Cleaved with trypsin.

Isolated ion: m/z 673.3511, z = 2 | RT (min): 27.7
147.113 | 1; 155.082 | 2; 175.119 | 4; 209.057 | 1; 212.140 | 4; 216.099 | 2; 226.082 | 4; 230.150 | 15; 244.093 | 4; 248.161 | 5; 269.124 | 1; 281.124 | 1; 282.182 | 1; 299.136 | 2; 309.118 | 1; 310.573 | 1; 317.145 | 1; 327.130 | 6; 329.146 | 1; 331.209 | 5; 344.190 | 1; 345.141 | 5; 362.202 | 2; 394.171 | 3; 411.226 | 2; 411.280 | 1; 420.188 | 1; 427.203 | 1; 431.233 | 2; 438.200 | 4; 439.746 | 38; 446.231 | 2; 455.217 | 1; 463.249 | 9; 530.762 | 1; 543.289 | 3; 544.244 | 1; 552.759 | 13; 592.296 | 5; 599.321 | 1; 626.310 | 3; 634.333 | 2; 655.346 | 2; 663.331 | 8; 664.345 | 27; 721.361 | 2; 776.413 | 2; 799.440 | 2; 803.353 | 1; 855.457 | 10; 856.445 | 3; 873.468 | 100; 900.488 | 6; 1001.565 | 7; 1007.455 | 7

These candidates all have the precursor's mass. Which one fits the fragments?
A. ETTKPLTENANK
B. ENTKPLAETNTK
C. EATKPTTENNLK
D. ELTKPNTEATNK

Candidate B: ENTKPLAETNTK.

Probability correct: 99%
Marked peaks: {"y8": 873.468, "prec-H2O++": 664.345, "y2-H2O": 230.150, "y8-H2O": 855.457, "y4": 463.249, "y6": 663.331, "y9": 1001.565, "b3-H2O": 327.130, "y2": 248.161, "b3": 345.141, "y5": 592.296, "b2": 244.093, "b2-H2O": 226.082, "y8-NH3": 856.445, "y10-NH3++": 543.289, "PLAETN internal": 626.310, "y7": 776.413, "a2": 216.099, "PLAE internal": 411.226, "y3": 362.202, "PLA internal": 282.182, "a3": 317.145, "y3-H2O": 344.190, "y1": 147.113}